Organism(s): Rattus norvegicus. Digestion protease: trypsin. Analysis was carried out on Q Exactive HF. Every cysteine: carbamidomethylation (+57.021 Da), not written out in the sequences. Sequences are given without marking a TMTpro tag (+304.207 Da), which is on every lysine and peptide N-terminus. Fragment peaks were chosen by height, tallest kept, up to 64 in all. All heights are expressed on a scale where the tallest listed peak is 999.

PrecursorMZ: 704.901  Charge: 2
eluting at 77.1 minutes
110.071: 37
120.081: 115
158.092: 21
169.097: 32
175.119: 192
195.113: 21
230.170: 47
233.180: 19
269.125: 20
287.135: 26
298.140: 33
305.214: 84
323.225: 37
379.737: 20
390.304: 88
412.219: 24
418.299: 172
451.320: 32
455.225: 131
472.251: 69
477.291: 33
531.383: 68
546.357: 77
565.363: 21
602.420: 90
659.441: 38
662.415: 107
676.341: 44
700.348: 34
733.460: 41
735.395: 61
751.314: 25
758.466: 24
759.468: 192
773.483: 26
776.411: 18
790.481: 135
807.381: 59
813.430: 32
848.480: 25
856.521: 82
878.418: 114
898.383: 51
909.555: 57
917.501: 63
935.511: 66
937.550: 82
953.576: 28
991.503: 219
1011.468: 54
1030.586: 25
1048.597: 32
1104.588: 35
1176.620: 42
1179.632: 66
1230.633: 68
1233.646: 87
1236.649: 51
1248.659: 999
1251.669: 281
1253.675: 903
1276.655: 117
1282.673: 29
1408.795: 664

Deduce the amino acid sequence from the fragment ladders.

The precursor's neutral mass is 1407.787 Da, given m/z 704.901 and charge 2+.

Series: y; read from: C-terminus; start: water plus a proton (19.018):
y1 175.119: +156.101 = R
y? 472.251: +297.132 = a gap that this step does not resolve
y? 676.341: +204.090 = a gap (could be F + G, in either order)
y? 807.381: +131.040 = M
y? 878.418: +71.037 = A
y? 991.503: +113.085 = L/I
Last y ion to whole peptide (MH+): 417.29 = L/I with the terminal +304.21

Take a proton (1.007) as the start and read the b series from the N-terminus:
b1 418.299: +417.292 = L/I with the terminal +304.21
b2 531.383: +113.084 = L/I
b3 602.420: +71.037 = A
b4 733.460: +131.040 = M
b5 790.481: +57.021 = G
b6 937.550: +147.069 = F

Together the steps give LLAMGF[297.132]R, with each open stretch written as its mass. L is written for L/I.

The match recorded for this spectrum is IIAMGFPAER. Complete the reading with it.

297.132 = PAE (calculated 297.132)
Total: 1407.787 Da calculated, 1407.787 Da from the precursor.

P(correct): 0.99
Matched peaks: y1 (175.119), y4 (472.251), y6 (676.341), y7 (807.381), y8 (878.418), y9 (991.503), b1 (418.299), b2 (531.383), b3 (602.420), b4 (733.460), b5 (790.481), b6 (937.550), y1-NH3 (158.092), y2-NH3 (287.135), y4-NH3 (455.225), a1 (390.304), a6 (909.555), precursor (1408.795), internal PAE (298.140), immonium F (120.081), intact tag (305.214)